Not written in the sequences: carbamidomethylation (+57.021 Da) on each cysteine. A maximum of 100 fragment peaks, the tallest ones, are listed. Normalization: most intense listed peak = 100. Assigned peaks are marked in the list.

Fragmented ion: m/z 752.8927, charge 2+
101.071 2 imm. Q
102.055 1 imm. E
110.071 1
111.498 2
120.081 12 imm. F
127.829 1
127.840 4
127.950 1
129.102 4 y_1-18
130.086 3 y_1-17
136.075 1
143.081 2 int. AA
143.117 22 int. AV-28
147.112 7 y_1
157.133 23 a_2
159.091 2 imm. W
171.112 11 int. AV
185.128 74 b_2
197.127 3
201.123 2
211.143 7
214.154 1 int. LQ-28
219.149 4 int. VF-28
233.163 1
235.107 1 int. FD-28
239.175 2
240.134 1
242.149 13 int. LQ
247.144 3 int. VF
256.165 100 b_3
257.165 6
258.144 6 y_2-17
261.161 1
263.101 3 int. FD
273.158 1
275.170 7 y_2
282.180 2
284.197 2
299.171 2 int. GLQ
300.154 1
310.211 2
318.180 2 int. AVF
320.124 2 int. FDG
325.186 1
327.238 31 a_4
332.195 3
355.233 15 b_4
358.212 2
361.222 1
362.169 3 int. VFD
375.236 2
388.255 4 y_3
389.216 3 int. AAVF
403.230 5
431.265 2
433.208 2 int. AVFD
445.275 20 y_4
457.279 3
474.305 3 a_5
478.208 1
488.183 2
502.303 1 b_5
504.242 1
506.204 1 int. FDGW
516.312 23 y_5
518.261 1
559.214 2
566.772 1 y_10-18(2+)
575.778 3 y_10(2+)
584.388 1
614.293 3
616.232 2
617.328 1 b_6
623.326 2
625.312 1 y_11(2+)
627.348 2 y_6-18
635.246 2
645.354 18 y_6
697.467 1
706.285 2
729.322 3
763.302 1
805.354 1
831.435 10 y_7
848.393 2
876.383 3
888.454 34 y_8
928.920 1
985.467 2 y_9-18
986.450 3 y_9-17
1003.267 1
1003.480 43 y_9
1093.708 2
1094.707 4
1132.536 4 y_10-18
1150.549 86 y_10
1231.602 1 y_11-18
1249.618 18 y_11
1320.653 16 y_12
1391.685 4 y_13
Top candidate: LAAVFDGWEAGLQK
ID confidence: 0.99
Modifications: none
Calculated mass: 1503.7722 Da
Share of listed intensity explained: 87%
Observed mass: 1503.771 Da

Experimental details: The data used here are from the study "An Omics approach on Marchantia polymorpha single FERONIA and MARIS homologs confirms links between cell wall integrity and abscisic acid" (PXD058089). Sample: Marchantia polymorpha. Sample details: run type: fraction series; material: thallus with rhizoids; pooled conditions: Tak-1, Tak-2, Mpfer-1, Mpmri-1; extract: strong cation exchange fractionation; fraction: SCX fraction 8. Cleavage enzyme: trypsin. Instrument and fragmentation method: Q Exactive Plus, HCD.